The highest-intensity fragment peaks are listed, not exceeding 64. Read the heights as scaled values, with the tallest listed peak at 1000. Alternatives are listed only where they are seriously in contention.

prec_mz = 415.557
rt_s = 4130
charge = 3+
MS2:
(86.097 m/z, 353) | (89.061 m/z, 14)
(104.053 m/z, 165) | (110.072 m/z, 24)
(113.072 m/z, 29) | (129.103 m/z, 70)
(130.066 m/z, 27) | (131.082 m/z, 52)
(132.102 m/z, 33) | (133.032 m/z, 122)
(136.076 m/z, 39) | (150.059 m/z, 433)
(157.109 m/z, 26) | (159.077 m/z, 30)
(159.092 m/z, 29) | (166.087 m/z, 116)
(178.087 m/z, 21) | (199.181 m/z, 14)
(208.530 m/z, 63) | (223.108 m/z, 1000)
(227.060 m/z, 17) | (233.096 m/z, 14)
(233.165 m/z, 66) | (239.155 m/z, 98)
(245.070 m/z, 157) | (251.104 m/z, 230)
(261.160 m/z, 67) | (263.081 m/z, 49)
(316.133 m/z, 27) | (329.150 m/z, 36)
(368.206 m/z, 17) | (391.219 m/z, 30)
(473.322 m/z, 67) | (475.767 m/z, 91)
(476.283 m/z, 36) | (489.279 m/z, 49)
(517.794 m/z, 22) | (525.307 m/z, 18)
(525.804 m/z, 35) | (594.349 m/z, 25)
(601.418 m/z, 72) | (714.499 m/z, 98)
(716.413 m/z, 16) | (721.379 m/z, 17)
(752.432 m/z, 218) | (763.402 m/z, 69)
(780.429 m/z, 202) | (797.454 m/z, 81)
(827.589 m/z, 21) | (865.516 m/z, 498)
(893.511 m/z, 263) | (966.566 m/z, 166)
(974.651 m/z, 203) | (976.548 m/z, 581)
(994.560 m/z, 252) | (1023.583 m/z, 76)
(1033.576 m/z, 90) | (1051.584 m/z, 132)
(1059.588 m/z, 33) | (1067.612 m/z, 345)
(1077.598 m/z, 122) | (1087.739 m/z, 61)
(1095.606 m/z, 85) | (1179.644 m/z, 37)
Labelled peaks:
* 150.059 = y1
* 251.104 = y2
* 594.349 = b5
* 780.429 = b6
* 893.511 = b7
* 994.560 = b8
* 1095.606 = b9
* 233.096 = y2-18
* 763.402 = b6-17
* 976.548 = b8-18
* 1077.598 = b9-18
* 752.432 = a6
* 865.516 = a7
* 966.566 = a8
* 1067.612 = a9
* 86.097 = imm L/I
* 104.053 = imm M
* 159.092 = imm W
Putative peptide: RPRPSWITTM
ID confidence: 0.99
Chemical formula: C55H89N17O14S
Theoretical neutral mass: 1243.6496 Da
Explained intensity: 54%
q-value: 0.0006
Protein's organism: Homo sapiens
Neutral mass: 1243.649 Da
Order taken from the database: R1-S5
Likely interfering peptide: GTIFIIKGLRK, 3+, precursor 415.94. Ions: b2 159.077, y4 473.322, y5 601.418, y6 714.499, y7 827.589, y8 974.651, y9 1087.739

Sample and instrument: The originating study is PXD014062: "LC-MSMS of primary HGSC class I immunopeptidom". Source organism: Homo sapiens. Recorded for this sample: material: ovarian tumor tissue; clinical group: high-grade serous ovarian carcinoma; extract: MHC class I immunoprecipitated peptides (W6/32). The analysis was done without digesting the sample with a protease. Recorded on Q Exactive HF.